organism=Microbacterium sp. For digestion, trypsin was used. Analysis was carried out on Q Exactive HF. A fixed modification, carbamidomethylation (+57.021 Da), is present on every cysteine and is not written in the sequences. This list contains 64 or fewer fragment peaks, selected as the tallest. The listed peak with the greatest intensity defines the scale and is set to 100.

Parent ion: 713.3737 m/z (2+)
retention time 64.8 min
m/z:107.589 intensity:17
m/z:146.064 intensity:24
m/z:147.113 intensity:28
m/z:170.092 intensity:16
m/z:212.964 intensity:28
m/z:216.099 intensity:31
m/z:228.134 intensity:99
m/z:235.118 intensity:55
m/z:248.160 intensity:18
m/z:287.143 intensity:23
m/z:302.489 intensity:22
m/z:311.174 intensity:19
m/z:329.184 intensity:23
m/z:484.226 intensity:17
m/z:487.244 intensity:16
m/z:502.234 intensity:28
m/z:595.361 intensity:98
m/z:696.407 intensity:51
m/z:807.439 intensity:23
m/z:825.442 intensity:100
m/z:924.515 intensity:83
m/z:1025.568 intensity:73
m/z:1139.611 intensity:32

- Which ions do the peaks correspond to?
  a1 146.064; y1 147.113; int NT 216.099; int LN 228.134; int PH 235.118; y2 248.160; b2 287.143; int LNT-H2O 311.174; int LNT 329.184; b4-H2O 484.226; b4 502.234; y5 595.361; y6 696.407; y7-H2O 807.439; y7 825.442; y8 924.515; y9 1025.568; y10 1139.611

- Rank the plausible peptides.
  (+42.01)-MLNTVETPHLTK - high, 99%